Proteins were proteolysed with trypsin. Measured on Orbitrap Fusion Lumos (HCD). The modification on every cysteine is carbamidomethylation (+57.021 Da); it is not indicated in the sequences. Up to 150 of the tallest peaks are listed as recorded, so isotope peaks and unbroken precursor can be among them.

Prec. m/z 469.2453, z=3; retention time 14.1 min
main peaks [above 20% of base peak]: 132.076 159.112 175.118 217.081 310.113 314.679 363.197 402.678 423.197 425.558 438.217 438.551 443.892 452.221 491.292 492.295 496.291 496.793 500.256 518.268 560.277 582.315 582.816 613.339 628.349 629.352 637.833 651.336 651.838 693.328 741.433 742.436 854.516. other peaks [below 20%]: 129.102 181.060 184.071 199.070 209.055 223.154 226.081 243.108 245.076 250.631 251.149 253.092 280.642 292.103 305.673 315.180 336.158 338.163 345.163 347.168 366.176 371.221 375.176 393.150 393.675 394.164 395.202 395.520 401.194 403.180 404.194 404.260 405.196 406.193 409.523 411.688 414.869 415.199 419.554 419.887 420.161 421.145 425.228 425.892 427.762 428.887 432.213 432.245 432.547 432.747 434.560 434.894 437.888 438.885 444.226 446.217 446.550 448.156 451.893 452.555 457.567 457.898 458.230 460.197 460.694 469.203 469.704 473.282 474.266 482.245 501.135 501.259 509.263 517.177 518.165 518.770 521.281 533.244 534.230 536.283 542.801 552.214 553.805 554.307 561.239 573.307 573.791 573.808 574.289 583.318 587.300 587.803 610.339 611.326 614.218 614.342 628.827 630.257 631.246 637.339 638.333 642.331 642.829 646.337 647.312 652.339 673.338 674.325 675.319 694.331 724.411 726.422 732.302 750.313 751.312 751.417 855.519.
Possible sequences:
1) NQGDHLLHSTRK, 99%
Monoisotopic mass: 1404.7222 Da; Mass error: -5.8 ppm; Intensity explained: 40%; Neutral mass: 1404.714 Da; Order not fixed by the main ion series: N1-Q2, T10-K12
Explained peaks: 404.260 [y3 +TRK] | 491.292 [y4 +S] | 628.349 [y5 +H] | 314.679 [y5++] | 741.433 [y6 +L] | 371.221 [y6++] | 854.516 [y7 +L] | 427.762 [y7++] | 496.291 [y8++ +H] | 553.805 [y9++ +D] | 582.315 [y10++ +G] | 243.108 [b2 +NQ] | 552.214 [b5 +GDH] | 129.102 [y1-H2O] | 473.282 [y4-H2O] | 474.266 [y4-NH3] | 610.339 [y5-H2O] | 611.326 [y5-NH3] | 305.673 [y5-H2O++] | 724.411 [y6-NH3] | 573.307 [y10-H2O++] | 637.339 [y11-H2O++] | 637.833 [y11-NH3++] | 226.081 [b2-NH3] | 310.113 [internal-GDH] | 366.176 [internal-DHL] | 423.197 [internal-GDHL] | 482.245 [internal-HSTR] | 315.180 [y5++ isotope] | 492.295 [y4 isotope] | 496.793 [y8++ isotope] | 554.307 [y9++ isotope] | 573.808 [y10-H2O++ isotope] | 582.816 [y10++ isotope] | 583.318 [y10++ 2nd isotope] | 629.352 [y5 isotope] | 638.333 [y11-NH3++ isotope] | 742.436 [y6 isotope] | 855.519 [y7 isotope]